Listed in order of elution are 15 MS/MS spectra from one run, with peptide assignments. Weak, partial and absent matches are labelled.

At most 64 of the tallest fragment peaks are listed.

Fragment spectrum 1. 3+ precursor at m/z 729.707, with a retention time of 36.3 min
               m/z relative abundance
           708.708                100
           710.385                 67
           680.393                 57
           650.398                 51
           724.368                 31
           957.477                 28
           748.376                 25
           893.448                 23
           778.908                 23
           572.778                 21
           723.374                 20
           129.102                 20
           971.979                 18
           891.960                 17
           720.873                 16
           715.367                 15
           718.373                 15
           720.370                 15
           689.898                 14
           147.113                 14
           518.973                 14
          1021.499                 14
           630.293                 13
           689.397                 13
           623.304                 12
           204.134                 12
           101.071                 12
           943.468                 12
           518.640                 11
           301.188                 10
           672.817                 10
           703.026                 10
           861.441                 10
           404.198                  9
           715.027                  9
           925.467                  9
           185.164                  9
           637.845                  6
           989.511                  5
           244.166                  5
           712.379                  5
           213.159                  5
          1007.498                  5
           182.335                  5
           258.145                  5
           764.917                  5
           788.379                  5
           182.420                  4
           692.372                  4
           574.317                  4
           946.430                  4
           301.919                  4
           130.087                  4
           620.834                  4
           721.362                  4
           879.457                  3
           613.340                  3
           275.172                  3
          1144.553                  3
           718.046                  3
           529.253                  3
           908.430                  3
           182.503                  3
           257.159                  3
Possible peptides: {"SRRPSVTQGTGLSTQPECGPK picked at isotope +1": 0.90}
Order not shown by the fragments: S1-L12, S13-Q15, P16-E17
Labelled peaks: y1 +K 147.113, y2 +P 244.166, y3 +G 301.188, y4 +C 404.198, y6 +PE 630.293, y9 +STQ 946.430, b12^2+ 620.834, b15^2+ +STQ 778.908, b17^2+ +PE 891.960, b18^2+ +C 943.468, b19^2+ +G 971.979, y1-18 129.102, y1-17 130.087, precursor-18^3+ 723.374, Q immonium 101.071

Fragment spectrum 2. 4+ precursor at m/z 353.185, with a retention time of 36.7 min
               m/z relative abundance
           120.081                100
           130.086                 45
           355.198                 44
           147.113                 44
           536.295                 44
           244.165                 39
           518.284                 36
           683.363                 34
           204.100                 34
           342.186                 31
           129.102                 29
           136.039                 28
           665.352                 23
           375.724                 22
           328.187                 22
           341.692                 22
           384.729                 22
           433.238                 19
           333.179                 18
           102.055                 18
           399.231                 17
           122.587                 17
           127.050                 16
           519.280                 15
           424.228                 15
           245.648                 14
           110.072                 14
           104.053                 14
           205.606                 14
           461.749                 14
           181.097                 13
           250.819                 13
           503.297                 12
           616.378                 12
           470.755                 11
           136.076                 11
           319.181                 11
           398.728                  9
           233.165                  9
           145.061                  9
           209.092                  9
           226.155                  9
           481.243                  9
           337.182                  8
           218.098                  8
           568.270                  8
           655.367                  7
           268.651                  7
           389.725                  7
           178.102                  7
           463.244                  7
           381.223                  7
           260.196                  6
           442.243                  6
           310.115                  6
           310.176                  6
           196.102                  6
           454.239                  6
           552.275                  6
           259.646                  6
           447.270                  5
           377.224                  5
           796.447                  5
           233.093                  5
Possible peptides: {"ELRHFISGDE[Dehydrated]PK": 0.55, "ELRHFISGD[Dehydrated]EPK": 0.25, "ELRHFIS[Dehydrated]GDEPK": 0.10}
Labelled peaks under the best match: y1 +K 147.113, y2 +P 244.165, y2^2+ 122.587, y3 +E[Dehydrated] 355.198, y3^2+ 178.102, b3 +ELR 399.231, b4 +H 536.295, b4^2+ 268.651, b5 +F 683.363, b5^2+ 342.186, b6 +I 796.447, b6^2+ 398.728, b7^2+ +S 442.243, b8^2+ +G 470.755, y1-18 129.102, y1-17 130.086, y2-18 226.155, b3-18 381.223, b4-18 518.284, b4-18^2+ 259.646, b5-18 665.352, b5-18^2+ 333.179, b6-18^2+ 389.725, b7-18^2+ 433.238, b8-18^2+ 461.749, a1 102.055, a5 655.367, int(SG-18) 127.050, int(SG) 145.061, int(E[Dehydrated]P-28) 181.097, int(E[Dehydrated]P) 209.092, H immonium 110.072, F immonium 120.081

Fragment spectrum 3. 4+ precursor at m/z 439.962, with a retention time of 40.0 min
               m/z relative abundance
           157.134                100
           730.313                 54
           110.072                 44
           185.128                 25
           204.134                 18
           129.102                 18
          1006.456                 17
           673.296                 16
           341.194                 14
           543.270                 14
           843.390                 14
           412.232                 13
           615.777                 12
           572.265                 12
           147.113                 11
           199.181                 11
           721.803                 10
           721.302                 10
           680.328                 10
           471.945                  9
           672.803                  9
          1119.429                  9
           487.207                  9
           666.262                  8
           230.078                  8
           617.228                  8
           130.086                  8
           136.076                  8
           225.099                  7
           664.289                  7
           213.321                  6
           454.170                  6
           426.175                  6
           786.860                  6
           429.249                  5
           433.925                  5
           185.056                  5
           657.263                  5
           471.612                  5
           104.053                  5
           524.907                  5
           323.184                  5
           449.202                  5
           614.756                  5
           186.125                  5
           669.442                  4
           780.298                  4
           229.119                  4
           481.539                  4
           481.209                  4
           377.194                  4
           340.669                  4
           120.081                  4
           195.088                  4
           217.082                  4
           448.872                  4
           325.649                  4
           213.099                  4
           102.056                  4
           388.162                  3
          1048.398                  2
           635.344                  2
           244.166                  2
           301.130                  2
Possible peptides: {"ALLNN[Deamidated]SHYYHMAHGK": 0.55, "ALLN[Deamidated]NSHYYHMAHGK": 0.45}
Labelled peaks under the best match: y1 +K 147.113, y2 +G 204.134, y3 +H 341.194, y4 +A 412.232, y5 +M 543.270, y6 +H 680.328, y6^2+ 340.669, y7 +Y 843.390, y8 +Y 1006.456, y9^2+ +H 572.265, y10^2+ +S 615.777, y12^2+ +NN[Deamidated] 730.313, y12^3+ 487.207, y13^2+ +L 786.860, y13^3+ 524.907, b2 +AL 185.128, b11^2+ 673.296, b11^3+ 449.202, y1-18 129.102, y1-17 130.086, y2-18 186.125, y3-18 323.184, y12-18^2+ 721.302, y12-17^2+ 721.803, b11-18^2+ 664.289, a2 157.134, int(HG) 195.088, int(SH) 225.099, int(NN[Deamidated]) 230.078, int(HY) 301.130, int(SHY) 388.162, int(NN[Deamidated]SH) 454.170, M immonium 104.053, H immonium 110.072, Y immonium 136.076

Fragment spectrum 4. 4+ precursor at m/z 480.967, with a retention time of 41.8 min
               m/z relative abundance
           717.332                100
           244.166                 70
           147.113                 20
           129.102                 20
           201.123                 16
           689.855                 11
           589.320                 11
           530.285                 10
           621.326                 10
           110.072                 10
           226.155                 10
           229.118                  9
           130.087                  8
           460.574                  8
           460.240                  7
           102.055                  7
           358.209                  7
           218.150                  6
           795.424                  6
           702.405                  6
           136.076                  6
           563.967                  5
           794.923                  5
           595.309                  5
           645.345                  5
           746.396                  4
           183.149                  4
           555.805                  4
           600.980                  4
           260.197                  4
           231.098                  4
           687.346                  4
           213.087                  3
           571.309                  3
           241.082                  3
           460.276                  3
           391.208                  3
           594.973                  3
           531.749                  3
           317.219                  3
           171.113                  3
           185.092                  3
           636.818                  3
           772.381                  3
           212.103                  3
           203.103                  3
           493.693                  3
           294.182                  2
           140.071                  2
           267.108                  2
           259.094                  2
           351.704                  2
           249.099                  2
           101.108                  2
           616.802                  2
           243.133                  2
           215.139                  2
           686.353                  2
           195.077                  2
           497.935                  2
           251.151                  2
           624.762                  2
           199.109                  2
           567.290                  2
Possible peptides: {"EHCEEYGRMLQADPNK picked at isotope +1": 0.55, "another sequence or form": 0.45}
Labelled peaks: y1 +K 147.113, y3 +PN 358.209, b2 +EH 267.108, b10^2+ 624.762, y1-18 129.102, y1-17 130.087, b2-18 249.099, b4-18^2+ 241.082, b8-18^2+ 493.693, a1 102.055, K immonium 101.108, H immonium 110.072, Y immonium 136.076

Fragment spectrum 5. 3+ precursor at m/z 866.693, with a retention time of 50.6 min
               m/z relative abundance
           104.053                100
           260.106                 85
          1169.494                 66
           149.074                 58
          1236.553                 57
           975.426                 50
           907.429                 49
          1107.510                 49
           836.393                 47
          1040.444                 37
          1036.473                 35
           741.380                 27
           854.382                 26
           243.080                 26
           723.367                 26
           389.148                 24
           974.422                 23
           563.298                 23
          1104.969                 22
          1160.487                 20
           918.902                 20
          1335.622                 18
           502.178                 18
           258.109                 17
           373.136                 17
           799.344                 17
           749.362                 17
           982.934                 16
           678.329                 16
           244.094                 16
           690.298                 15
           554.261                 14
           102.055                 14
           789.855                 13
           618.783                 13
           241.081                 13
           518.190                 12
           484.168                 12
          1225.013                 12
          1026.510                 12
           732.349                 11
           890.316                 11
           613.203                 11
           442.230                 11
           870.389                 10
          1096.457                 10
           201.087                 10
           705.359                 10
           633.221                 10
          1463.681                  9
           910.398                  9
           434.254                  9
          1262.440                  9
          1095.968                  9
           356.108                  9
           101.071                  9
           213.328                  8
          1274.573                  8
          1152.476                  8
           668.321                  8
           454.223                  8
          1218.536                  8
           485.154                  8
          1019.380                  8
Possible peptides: {"MQEEDQEEDQVEAEASADEMRK picked at isotope +1": 0.99}
Order not shown by the fragments: M1-Q2, M20-K22
Labelled peaks: y3 +MRK 434.254, y4 +E 563.298, y5 +D 678.329, y6 +A 749.362, y7 +S 836.393, y8 +A 907.429, y8^2+ 454.223, y9 +E 1036.473, y10 +A 1107.510, y10^2+ 554.261, y11 +E 1236.553, y11^2+ 618.783, y12 +V 1335.622, y12^2+ 668.321, y13 +Q 1463.681, y13^2+ 732.349, y14^2+ +D 789.855, y15^2+ +E 854.382, y16^2+ +E 918.902, y17^2+ +Q 982.934, y18^2+ +D 1040.444, y19^2+ +E 1104.969, y20^2+ +E 1169.494, b2 +MQ 260.106, b3 +E 389.148, b4 +E 518.190, b5 +D 633.221, b7 +QE 890.316, b8 +E 1019.380, b10 +DQ 1262.440, y11-18 1218.536, y16-17^2+ 910.398, y17-17^2+ 974.422, y19-18^2+ 1095.968, y19-17^2+ 1096.457, y20-18^2+ 1160.487, y21-17^2+ 1225.013, b2-17 243.080, int(EA) 201.087, int(DQ) 244.094, int(QE) 258.109, int(EDQ) 373.136, int(QEED) 502.178, Q immonium 101.071, E immonium 102.055, M immonium 104.053

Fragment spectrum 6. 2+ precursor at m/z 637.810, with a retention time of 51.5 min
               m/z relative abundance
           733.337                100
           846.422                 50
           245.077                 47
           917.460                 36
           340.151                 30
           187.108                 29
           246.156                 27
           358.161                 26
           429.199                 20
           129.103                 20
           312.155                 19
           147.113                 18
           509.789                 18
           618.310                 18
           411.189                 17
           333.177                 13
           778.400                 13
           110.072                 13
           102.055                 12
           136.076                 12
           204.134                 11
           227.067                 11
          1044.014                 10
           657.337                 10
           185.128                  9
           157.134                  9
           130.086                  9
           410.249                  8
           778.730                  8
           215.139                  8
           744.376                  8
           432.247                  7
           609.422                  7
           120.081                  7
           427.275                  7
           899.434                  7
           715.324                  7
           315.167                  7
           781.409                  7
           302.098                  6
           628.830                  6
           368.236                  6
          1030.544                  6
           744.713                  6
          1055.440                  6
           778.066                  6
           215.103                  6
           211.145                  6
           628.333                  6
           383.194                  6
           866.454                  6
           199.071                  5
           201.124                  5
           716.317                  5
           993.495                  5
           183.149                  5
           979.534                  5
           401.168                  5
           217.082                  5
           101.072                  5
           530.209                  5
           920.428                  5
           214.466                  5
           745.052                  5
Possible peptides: {"EDIAIN[Deamidated]GEVEGK": 0.99}
Order not shown by the fragments: E1-D2, G7-E8
Labelled peaks: y1 +K 147.113, y2 +G 204.134, y3 +E 333.177, y4 +V 432.247, y6 +GE 618.310, y7 +N[Deamidated] 733.337, y8 +I 846.422, y9 +A 917.460, y10 +I 1030.544, b2 +ED 245.077, b3 +I 358.161, b4 +A 429.199, y1-18 129.103, y1-17 130.086, y2-17 187.108, y3-18 315.167, y7-18 715.324, y7-17 716.317, b2-18 227.067, b3-18 340.151, b4-18 411.189, a1 102.055, a2 217.082, int(IA-28) 157.134, int(IA) 185.128, int(N[Deamidated]GE) 302.098, int(N[Deamidated]GEV) 401.168

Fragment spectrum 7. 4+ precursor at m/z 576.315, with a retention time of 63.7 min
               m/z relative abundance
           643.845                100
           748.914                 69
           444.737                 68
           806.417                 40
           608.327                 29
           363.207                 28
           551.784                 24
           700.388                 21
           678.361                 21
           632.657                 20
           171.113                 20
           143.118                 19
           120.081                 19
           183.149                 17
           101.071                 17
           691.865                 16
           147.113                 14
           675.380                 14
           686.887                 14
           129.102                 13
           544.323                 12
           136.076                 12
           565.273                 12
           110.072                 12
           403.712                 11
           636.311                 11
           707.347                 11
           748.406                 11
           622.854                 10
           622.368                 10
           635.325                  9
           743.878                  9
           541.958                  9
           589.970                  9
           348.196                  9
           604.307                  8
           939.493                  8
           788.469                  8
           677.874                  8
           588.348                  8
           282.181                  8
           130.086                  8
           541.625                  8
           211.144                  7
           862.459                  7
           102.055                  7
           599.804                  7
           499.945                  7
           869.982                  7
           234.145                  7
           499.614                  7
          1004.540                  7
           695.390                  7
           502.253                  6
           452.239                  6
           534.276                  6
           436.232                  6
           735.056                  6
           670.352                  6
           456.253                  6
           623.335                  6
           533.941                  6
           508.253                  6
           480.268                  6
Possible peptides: {"VAAGHELQPLAIVDQRPSSRAS": 0.99}
Order not shown by the fragments: A3-H5, Q15-R16, P17-S22
Labelled peaks: y6 604.307, y8^2+ +QR 444.737, y9^2+ +D 502.253, y10^2+ +V 551.784, y11^2+ +I 608.327, y12^2+ +A 643.845, y13^2+ +L 700.388, y14^2+ +P 748.914, y14^3+ 499.614, y21^3+ 735.056, b2 +VA 171.113, b5 +AGH 436.232, b6 +E 565.273, b7 +L 678.361, b8 +Q 806.417, b8^2+ 403.712, b9^2+ +P 452.239, a2 143.118, int(PL-28) 183.149, int(PL) 211.144, int(PLA) 282.181, int(HELQ) 508.253, Q immonium 101.071, E immonium 102.055, H immonium 110.072, y14^3+ isotope 499.945

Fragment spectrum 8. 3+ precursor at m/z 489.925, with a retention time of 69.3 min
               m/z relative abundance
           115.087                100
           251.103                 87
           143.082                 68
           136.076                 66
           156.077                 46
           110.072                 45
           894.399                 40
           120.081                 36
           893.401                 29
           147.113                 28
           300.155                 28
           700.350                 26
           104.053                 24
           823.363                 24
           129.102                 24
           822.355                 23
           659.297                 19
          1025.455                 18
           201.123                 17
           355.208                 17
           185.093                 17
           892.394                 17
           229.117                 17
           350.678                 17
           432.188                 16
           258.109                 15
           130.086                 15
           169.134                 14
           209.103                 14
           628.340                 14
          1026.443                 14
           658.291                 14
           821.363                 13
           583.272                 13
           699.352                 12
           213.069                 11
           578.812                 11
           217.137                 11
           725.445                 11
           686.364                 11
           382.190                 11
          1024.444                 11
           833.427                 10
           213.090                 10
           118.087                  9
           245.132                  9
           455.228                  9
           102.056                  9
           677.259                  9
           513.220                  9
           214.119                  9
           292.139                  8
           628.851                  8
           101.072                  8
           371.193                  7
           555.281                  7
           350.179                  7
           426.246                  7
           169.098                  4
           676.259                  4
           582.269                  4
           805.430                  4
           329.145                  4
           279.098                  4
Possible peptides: {"DPVSRTPALVFEH": 0.50, "another sequence or form": 0.50}
Labelled peaks: y1 +H 156.077, y3 +FE 432.188, y10^2+ 578.812, y11^2+ +V 628.340, b2 +DP 213.090, b5 +VSR 555.281, a2 185.093, E immonium 102.056, H immonium 110.072, F immonium 120.081

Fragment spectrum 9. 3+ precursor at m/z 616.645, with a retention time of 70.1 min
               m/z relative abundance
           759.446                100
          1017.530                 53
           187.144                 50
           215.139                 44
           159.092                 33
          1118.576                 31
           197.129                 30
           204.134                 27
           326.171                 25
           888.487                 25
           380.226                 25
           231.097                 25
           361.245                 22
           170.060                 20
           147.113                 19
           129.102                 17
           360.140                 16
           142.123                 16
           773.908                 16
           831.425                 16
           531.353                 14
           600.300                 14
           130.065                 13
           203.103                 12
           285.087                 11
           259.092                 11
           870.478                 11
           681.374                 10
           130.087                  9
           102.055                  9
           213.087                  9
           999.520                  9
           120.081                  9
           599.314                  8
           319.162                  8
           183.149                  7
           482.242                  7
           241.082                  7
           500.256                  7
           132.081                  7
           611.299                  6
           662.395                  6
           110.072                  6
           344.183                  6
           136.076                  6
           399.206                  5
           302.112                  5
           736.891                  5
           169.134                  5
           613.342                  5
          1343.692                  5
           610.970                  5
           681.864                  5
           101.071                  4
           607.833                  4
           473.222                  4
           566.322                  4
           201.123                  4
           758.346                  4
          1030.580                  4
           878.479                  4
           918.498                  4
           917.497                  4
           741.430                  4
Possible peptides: {"WN[Deamidated]GQETTLTRELVDGK": 0.99}
Order not shown by the fragments: G3-Q4, E5-T6, T9-V13
Labelled peaks: y1 +K 147.113, y2 +G 204.134, y3 +D 319.162, y8 917.497, y9 +L 1030.580, y10^2+ +T 566.322, y12^2+ +ET 681.374, y14^2+ +GQ 773.908, y15^2+ +N[Deamidated] 831.425, b2 +WN[Deamidated] 302.112, y1-18 129.102, y1-17 130.087, y11-18^2+ 607.833, y12-18 1343.692, y13-17^2+ 736.891, b2-17 285.087, precursor-17^3+ 610.970, Q immonium 101.071, E immonium 102.055, W immonium 159.092, precursor-17^3+ isotope 611.299, y8 isotope 918.498

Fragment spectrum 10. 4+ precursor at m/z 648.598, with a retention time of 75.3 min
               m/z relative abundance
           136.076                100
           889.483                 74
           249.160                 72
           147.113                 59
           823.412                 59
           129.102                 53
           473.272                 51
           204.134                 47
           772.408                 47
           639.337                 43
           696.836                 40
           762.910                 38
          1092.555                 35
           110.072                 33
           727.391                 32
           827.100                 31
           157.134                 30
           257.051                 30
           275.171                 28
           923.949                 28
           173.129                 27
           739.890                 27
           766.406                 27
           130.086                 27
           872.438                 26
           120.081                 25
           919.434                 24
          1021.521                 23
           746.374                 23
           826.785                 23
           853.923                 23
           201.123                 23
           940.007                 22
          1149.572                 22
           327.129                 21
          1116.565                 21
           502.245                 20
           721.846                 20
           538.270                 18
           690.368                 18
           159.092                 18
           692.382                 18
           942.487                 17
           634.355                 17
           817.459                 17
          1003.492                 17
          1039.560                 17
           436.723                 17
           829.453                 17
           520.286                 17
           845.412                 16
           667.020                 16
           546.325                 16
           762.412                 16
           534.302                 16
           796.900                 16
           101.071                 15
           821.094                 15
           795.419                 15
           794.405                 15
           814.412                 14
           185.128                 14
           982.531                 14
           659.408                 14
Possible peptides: {"LYDIAHTPGVAADLSHIETRANVK": 0.90}
Order not shown by the fragments: L1-Y2, D3-H6, P8-V10, A12-D13, L14-S15, H16-I17, E18-A21, N22-V23
Labelled peaks: y1 +K 147.113, y7 817.459, y9^2+ +HI 534.302, y11^2+ +LS 634.355, y13^2+ +AD 727.391, y14^2+ +A 762.910, y17^2+ +PGV 889.483, y18^2+ +T 940.007, y22^3+ 772.408, b7 814.412, b21^2+ 1116.565, y1-18 129.102, y1-17 130.086, a2 249.160, H immonium 110.072, Y immonium 136.076

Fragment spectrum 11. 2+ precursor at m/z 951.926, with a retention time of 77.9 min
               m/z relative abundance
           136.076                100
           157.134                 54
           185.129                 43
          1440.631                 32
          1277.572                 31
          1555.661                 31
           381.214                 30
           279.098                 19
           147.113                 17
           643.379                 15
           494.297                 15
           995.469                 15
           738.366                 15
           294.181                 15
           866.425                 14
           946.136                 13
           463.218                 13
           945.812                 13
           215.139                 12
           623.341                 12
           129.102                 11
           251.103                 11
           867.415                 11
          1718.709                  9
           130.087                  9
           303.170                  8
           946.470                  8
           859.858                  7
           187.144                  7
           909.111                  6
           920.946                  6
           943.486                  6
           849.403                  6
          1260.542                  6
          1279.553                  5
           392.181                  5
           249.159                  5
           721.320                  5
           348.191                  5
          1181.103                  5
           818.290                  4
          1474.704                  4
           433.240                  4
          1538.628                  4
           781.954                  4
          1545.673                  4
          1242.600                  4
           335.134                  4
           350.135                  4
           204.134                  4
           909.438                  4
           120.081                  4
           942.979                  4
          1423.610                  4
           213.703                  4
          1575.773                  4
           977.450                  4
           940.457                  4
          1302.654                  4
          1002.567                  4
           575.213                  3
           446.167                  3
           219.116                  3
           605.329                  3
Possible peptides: {"ALYDYD[Dehydrated]GQEQDELSFK": 0.85, "another sequence or form": 0.15}
Order not shown by the fragments: A1-L2, D6-Q8
Labelled peaks: y1 +K 147.113, y2 +F 294.181, y3 +S 381.214, y4 +L 494.297, y5 +E 623.341, y6 +D 738.366, y7 +Q 866.425, y8 +E 995.469, y11 +D[Dehydrated]GQ 1277.572, y12 +Y 1440.631, y13 +D 1555.661, y14 +Y 1718.709, y14^2+ 859.858, b2 +AL 185.129, b3 +Y 348.191, b4 +D 463.218, y1-18 129.102, y1-17 130.087, y5-18 605.329, y7-17 849.403, y8-18 977.450, y11-17 1260.542, y12-17 1423.610, y13-17 1538.628, a2 157.134, int(YD-28) 251.103, int(YD) 279.098, int(LYD) 392.181, int(YD[Dehydrated]GQ) 446.167, F immonium 120.081, Y immonium 136.076

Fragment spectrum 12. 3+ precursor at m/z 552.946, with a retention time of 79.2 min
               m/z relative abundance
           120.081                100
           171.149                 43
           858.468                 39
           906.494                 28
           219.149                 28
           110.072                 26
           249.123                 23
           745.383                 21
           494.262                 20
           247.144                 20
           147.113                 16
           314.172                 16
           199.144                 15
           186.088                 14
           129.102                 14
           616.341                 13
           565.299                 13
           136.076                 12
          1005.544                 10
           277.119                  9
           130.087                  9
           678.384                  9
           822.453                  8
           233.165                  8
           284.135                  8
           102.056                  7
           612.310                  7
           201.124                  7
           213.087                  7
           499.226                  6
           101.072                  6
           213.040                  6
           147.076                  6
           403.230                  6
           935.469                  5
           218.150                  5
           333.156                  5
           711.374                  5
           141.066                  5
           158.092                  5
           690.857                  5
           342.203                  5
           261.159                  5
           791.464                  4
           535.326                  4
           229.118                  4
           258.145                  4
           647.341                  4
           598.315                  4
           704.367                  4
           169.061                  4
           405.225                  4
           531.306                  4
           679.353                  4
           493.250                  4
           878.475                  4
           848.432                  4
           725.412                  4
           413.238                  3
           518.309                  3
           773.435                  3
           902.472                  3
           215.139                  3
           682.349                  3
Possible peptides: {"FENAFLSHVISQHQ": 0.98}
Order not shown by the fragments: F1-E2, N3-A4, F5-L6, S11-Q12
Labelled peaks: y1 +Q 147.076, y2 +H 284.135, y4 +SQ 499.226, y5 +I 612.310, y6 +V 711.374, y7 +H 848.432, y8 +S 935.469, y10^2+ +FL 598.315, y12^2+ +NA 690.857, b2 +FE 277.119, a2 249.123, int(NAF) 333.156, Q immonium 101.072, E immonium 102.056, H immonium 110.072, F immonium 120.081

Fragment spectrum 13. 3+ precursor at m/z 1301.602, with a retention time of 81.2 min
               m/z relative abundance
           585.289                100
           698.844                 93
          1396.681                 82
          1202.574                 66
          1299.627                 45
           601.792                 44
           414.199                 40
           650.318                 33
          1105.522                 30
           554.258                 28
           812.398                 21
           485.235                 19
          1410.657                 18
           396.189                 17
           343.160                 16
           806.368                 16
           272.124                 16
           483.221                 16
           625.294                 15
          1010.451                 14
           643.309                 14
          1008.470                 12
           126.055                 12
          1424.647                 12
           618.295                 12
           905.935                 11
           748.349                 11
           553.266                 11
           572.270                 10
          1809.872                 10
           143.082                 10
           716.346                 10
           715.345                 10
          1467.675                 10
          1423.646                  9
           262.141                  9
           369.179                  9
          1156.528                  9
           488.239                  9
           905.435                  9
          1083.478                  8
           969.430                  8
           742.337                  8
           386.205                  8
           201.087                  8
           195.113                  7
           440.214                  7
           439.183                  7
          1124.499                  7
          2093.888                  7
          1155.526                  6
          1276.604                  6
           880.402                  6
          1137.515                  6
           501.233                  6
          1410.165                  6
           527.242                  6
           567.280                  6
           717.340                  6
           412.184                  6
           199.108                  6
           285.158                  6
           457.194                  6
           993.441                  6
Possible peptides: {"AAEAAASAYYNPGNPHN[Deamidated]VYMPTSQPPPPPYYPPEDK": 0.75, "AAEAAASAYYNPGN[Deamidated]PHNVYMPTSQPPPPPYYPPEDK": 0.10}
Labelled peaks under the best match: y2 +DK 262.141, y4 +PE 488.239, y5 +P 585.289, y6 +Y 748.349, y8 +PY 1008.470, y9 +P 1105.522, y9^2+ 553.266, y10 +P 1202.574, y10^2+ 601.792, y11 +P 1299.627, y11^2+ 650.318, y12 +P 1396.681, y12^2+ 698.844, y16 1809.872, y16^2+ 905.435, y22^2+ 1276.604, y25^2+ +PGN 1410.657, y26^2+ +N 1467.675, b2 +AA 143.082, b3 +E 272.124, b4 +A 343.160, b5 +A 414.199, b6 +A 485.235, b7 +S 572.270, b8 +A 643.309, b9 +Y 806.368, b10 +Y 969.430, b11 +N 1083.478, b20 2093.888, y5-18 567.280, b5-18 396.189, b7-18 554.258, b8-18 625.294, a5 386.205, int(PP) 195.113, int(PT) 199.108, int(AE) 201.087, int(PPED) 439.183, int(PPPYY) 618.295, int(PPPPYY) 715.345, y16^2+ isotope 905.935

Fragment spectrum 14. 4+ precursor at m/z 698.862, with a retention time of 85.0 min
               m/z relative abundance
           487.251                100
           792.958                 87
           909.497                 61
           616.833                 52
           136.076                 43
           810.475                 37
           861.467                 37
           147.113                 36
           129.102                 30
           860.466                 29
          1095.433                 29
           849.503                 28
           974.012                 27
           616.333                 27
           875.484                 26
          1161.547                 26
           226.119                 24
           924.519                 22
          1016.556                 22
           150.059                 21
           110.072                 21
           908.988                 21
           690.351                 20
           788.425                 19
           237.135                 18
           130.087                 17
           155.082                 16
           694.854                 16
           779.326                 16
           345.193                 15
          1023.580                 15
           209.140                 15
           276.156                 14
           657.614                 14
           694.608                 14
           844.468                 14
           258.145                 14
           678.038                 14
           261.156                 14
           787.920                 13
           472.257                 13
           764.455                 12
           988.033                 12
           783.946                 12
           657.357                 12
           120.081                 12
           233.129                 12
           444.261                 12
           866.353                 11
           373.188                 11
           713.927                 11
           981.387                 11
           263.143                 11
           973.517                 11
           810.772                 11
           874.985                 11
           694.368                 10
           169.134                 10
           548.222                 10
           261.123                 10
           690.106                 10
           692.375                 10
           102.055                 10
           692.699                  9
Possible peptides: {"AGSRYEDSN[Deamidated]NLGTSHLLRLASSLTTK": 0.70, "AGSRYEDSNN[Deamidated]LGTSHLLRLASSLTTK": 0.15}
Labelled peaks under the best match: y1 +K 147.113, y13^2+ 713.927, y14^2+ +T 764.455, y15^2+ +G 792.958, y16^2+ +L 849.503, b7 779.326, b8 +S 866.353, b9 +N[Deamidated] 981.387, b10 +N 1095.433, b10^2+ 548.222, y1-18 129.102, y1-17 130.087, y7-18^2+ 345.193, y15-18^2+ 783.946, precursor-18^4+ 694.368, precursor-17^4+ 694.608, E immonium 102.055, H immonium 110.072, Y immonium 136.076, precursor-17^4+ isotope 694.854

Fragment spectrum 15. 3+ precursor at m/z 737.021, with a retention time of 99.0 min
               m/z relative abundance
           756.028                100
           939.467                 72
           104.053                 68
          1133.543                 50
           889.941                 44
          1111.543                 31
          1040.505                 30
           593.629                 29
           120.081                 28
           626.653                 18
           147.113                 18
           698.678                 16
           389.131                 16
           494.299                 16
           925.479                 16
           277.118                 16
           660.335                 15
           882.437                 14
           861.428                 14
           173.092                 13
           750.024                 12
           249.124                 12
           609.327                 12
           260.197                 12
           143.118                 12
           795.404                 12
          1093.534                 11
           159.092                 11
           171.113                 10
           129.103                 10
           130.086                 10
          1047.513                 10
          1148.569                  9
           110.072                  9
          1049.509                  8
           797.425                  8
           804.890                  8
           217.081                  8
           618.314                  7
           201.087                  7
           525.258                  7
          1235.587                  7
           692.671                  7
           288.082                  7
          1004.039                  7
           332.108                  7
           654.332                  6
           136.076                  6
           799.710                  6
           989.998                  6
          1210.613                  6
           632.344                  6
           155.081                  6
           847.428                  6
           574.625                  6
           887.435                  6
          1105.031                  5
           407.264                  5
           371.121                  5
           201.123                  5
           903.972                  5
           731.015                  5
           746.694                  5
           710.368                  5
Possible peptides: {"FEVFCYALSPDDGTNFRVK picked at isotope +1": 0.75, "another sequence or form": 0.25}
Labelled peaks: y1 +K 147.113, y10 1148.569, y11 +S 1235.587, y13^2+ +AL 710.368, b2 +FE 277.118, y1-18 129.103, y1-17 130.086, a2 249.124, precursor-17^3+ 731.015, F immonium 120.081, Y immonium 136.076

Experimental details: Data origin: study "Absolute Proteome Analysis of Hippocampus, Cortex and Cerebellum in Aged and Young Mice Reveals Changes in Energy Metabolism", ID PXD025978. Source species: Mus musculus. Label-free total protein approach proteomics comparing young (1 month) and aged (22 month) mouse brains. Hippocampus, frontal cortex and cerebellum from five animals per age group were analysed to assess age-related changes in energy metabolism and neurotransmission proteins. Conditions of this sample: strain: C57BL/10J; extract: SDS lysate, MED FASP LysC and trypsin digest. enzyme=trypsin. Data were collected with HCD fragmentation on Q Exactive HF.